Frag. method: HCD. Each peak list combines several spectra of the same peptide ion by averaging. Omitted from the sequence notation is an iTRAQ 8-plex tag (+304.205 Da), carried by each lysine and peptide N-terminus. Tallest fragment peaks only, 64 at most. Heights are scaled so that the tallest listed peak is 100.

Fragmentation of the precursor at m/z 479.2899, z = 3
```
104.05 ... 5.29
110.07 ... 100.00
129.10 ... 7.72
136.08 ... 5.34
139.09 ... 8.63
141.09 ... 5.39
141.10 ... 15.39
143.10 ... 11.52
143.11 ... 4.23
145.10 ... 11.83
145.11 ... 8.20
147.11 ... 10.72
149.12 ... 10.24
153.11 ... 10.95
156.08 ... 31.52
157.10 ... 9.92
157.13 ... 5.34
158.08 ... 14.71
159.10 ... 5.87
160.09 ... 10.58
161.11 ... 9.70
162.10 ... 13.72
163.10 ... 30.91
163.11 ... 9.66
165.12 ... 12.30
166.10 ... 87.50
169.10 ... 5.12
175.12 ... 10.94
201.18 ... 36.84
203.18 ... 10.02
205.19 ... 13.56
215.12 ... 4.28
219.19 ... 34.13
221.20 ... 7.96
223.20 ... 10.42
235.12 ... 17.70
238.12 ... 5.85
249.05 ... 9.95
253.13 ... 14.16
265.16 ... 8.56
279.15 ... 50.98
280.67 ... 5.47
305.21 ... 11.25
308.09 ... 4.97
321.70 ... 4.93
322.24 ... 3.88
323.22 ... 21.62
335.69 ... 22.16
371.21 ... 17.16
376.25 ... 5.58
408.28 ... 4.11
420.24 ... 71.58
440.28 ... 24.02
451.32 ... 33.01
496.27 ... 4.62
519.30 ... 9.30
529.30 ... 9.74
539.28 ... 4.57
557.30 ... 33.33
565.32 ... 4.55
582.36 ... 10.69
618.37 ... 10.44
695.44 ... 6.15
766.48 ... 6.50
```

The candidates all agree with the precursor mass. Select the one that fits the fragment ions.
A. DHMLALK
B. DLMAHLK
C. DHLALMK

Pick C, DHLALMK. Count the b and y ions that match: 5 for A, 2 for B and 10 for C.

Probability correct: 0.99
Marked peaks:
  451.32 y1
  582.36 y2
  695.44 y3
  766.48 y4
  440.28 y5 2+
  420.24 b1
  557.30 b2
  279.15 b2 2+
  335.69 b3 2+
  371.21 b4 2+
  565.32 y2-NH3
  539.28 b2-H2O
  529.30 a2
  104.05 immonium M
  110.07 immonium H
  305.21 intact tag